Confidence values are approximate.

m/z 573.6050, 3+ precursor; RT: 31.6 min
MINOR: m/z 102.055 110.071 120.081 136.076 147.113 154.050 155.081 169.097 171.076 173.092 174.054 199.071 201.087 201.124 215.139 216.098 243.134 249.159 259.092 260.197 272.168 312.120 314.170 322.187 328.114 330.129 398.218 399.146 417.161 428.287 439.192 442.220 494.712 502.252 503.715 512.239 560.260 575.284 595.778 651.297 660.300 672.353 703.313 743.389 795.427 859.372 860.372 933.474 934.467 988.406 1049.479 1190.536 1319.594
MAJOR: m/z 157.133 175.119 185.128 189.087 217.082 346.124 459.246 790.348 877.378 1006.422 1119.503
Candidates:
1. ALSQEALESSEDHFR (99%)
Modifications: none; Formula: C72H111N21O28; Theoretical neutral mass: 1717.7907 Da; Precursor error: +1.4 ppm; Bond coverage: 11 of 14; Order taken from the database: A1-L2, S3-Q4, E11-D12
Annotation: imm E 102.055, imm H 110.071, imm F 120.081, a2 157.133, int. EA-CO 173.092, y1 175.119, b2 185.128, int. ES-CO 189.087, int. ES-H2O 199.071, int. EA 201.087, int. LS 201.124, int. LE-CO 215.139, int. SQ 216.098, int. ES 217.082, int. LE 243.134, int. EAL 314.170, y2 322.187, y7²⁺ 439.192, y3-NH3 442.220, y3 459.246, y8-H2O²⁺ 494.712, y8²⁺ 503.715, b5-NH3 512.239, y9²⁺ 560.260, y10²⁺ 595.778, y11-H2O²⁺ 651.297, y11²⁺ 660.300, y5 703.313, y6 790.348, y7-H2O 859.372, y7 877.378, y8-H2O 988.406, y8 1006.422, y9 1119.503, y10 1190.536, y11 1319.594

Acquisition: Experimental condition: run type: standard. Fragmentation: HCD. Origin: chemical peptide synthesis.